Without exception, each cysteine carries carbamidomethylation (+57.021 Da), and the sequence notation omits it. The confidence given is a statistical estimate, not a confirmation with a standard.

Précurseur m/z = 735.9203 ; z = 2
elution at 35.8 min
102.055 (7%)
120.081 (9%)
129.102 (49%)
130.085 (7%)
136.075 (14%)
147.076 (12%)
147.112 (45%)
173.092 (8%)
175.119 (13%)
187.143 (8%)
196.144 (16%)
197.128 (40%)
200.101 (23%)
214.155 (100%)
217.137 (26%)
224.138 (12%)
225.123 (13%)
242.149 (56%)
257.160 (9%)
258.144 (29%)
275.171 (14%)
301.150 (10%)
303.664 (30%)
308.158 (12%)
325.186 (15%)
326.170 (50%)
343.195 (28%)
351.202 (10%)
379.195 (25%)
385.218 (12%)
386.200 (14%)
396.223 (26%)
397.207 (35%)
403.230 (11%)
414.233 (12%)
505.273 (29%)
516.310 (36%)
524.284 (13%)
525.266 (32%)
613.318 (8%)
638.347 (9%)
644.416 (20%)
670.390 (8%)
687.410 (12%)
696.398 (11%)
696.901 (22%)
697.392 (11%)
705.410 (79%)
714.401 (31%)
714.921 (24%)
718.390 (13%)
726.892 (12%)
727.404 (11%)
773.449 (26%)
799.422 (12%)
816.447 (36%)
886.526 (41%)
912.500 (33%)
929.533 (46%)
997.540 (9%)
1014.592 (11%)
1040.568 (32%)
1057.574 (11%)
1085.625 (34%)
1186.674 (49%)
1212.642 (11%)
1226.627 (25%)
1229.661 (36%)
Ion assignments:
imm(E): 102.055
y1-H2O: 129.102
y1-NH3: 130.085
y1: 147.112
internal TA: 173.092
internal AQ: 200.101
a2: 214.155
b2-H2O: 224.138
b2-NH3: 225.123
b2: 242.149
y2-H2O: 257.160
y2-NH3: 258.144
y2: 275.171
internal EK[Carbamyl]: 301.150
b3-H2O: 325.186
b3-NH3: 326.170
b3: 343.195
y3-H2O: 385.218
y3-NH3: 386.200
b4-H2O: 396.223
b4-NH3: 397.207
y3: 403.230
b4: 414.233
y4: 516.310
b5-H2O: 524.284
b5-NH3: 525.266
b6-NH3: 638.347
y5-NH3: 670.390
y5: 687.410
prec-NH3(2+): 727.404
y6-NH3: 799.422
y6: 816.447
y7-NH3: 912.500
y7: 929.533
y8-NH3: 1040.568
y8: 1057.574
y10-NH3: 1212.642
y10: 1229.661
Top candidate: QLTAQLEK[Carbamyl]LQQK [90%]
Formula: C63H111N19O21
Calculated mass: 1469.8202 Da
Intensity explained: 58%
Bond coverage: 10 of 11
Protein match: H-NS histone (BGV66_32735, A0A118N290)
Measured neutral mass: 1469.826 Da
Residues the ladder does not order: Q1-L2

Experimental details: Organism of origin: Burkholderia sp. H5.7(2011). Recorded for this sample: strain: SRS-46; genome: SAMN08567954; material: cells; treatment: uranyl nitrate; dose: 1000 µM uranium; time: 1 day; medium: 4 M medium with 0.04% yeast extract. Digestion enzyme: trypsin. The peptides were measured on Q Exactive.